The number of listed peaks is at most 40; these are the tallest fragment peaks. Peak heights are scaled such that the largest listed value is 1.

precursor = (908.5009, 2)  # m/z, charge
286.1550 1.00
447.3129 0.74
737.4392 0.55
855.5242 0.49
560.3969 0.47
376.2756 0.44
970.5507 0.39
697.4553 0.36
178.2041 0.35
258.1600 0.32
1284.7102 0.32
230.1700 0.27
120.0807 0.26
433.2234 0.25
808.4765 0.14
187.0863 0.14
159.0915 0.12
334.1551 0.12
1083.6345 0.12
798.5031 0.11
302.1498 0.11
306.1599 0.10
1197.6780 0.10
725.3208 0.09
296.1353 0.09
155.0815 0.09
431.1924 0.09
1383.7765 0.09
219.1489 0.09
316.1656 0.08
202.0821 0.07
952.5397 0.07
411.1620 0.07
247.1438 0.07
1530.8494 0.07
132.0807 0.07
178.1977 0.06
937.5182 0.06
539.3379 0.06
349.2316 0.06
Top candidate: VWFVSNIDGTHIAK(tmt) - 99%
Modifications: a TMT 6/10/11-plex tag on K14; Chemical formula: C82[13C]4H131N20[15N]O22; Precursor error: -0.5 ppm; Share of listed intensity explained: 77%; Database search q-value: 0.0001
Ions assigned:
- immonium F, 120.0807
- immonium W, 159.0915
- internal-SN, 202.0821
- internal-FV-CO, 219.1489
- cleaved tag, 230.1700
- internal-FV, 247.1438
- a2, 258.1600
- b2, 286.1550
- internal-GTH, 296.1353
- internal-WF-CO, 306.1599
- internal-WF, 334.1551
- y1, 376.2756
- internal-DGTH, 411.1620
- b3, 433.2234
- y2, 447.3129
- y3, 560.3969
- y4, 697.4553
- y5, 798.5031
- y6, 855.5242
- y7-H2O, 952.5397
- y7, 970.5507
- y8, 1083.6345
- y9, 1197.6780
- y10, 1284.7102
- y11, 1383.7765
- y12, 1530.8494

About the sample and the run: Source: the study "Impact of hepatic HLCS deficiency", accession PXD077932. The sample derives from Mus musculus. The sample: run type: fraction series; material: liver; genotype: Hlcs floxed; time: 24 h fasted; tmt mix: eGFP-injected control and iCre-injected Hlcs liver knockout; fraction: 9. Protein digestion was performed with trypsin. Note that the data were acquired on Orbitrap Fusion Lumos with HCD fragmentation.